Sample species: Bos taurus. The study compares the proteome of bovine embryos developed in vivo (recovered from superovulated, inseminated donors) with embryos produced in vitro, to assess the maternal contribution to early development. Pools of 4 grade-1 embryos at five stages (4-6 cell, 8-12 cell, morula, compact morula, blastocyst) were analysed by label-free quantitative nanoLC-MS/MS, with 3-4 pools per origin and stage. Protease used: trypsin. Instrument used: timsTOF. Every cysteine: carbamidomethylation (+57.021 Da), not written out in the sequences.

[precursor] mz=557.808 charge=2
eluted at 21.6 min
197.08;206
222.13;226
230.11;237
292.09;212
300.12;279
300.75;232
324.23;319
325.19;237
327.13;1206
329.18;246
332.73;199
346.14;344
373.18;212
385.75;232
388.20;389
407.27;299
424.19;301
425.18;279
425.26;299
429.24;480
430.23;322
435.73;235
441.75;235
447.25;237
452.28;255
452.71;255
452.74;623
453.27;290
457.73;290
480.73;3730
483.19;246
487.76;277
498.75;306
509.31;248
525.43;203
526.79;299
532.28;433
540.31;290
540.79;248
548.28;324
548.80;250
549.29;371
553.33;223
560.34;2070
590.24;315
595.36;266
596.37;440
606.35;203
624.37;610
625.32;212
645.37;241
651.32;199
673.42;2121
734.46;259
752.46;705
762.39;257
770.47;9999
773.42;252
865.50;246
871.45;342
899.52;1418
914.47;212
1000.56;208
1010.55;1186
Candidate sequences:
  NTEPLIQTAK: confident, 99%
Modified residues: none
Monoisotopic mass: 1113.6030 Da
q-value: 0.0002
Species: Bos taurus
Observed mass: 1113.601 Da
Annotation:
197.08;206 "unknown"
222.13;226 "unknown"
230.11;237 "QT internal"
292.09;212 "unknown"
300.12;279 "unknown"
300.75;232 "unknown"
324.23;319 "unknown"
325.19;237 "unknown"
327.13;1206 "b3-H2O"
329.18;246 "unknown"
332.73;199 "unknown"
346.14;344 "unknown"
373.18;212 "unknown"
385.75;232 "unknown"
388.20;389 "unknown"
407.27;299 "unknown"
424.19;301 "unknown"
425.18;279 "unknown"
425.26;299 "unknown"
429.24;480 "y4-H2O"
430.23;322 "y4-NH3"
435.73;235 "unknown"
441.75;235 "y8-NH3 2+"
447.25;237 "unknown"
452.28;255 "PLIQ internal"
452.71;255 "unknown"
452.74;623 "unknown"
453.27;290 "EPLI internal"
457.73;290 "unknown"
480.73;3730 "unknown"
483.19;246 "unknown"
487.76;277 "unknown"
498.75;306 "unknown"
509.31;248 "unknown"
525.43;203 "unknown"
526.79;299 "unknown"
532.28;433 "unknown"
540.31;290 "unknown"
540.79;248 "unknown"
548.28;324 "unknown"
548.80;250 "parent-H2O 2+"
549.29;371 "parent-NH3 2+"
553.33;223 "PLIQT internal"
560.34;2070 "y5"
590.24;315 "unknown"
595.36;266 "unknown"
596.37;440 "unknown"
606.35;203 "unknown"
624.37;610 "PLIQTA internal"
625.32;212 "unknown"
645.37;241 "unknown"
651.32;199 "b6-NH3"
673.42;2121 "y6"
734.46;259 "unknown"
752.46;705 "y7-H2O"
762.39;257 "unknown"
770.47;9999 "y7"
773.42;252 "unknown"
865.50;246 "unknown"
871.45;342 "unknown"
899.52;1418 "y8"
914.47;212 "unknown"
1000.56;208 "y9"
1010.55;1186 "unknown"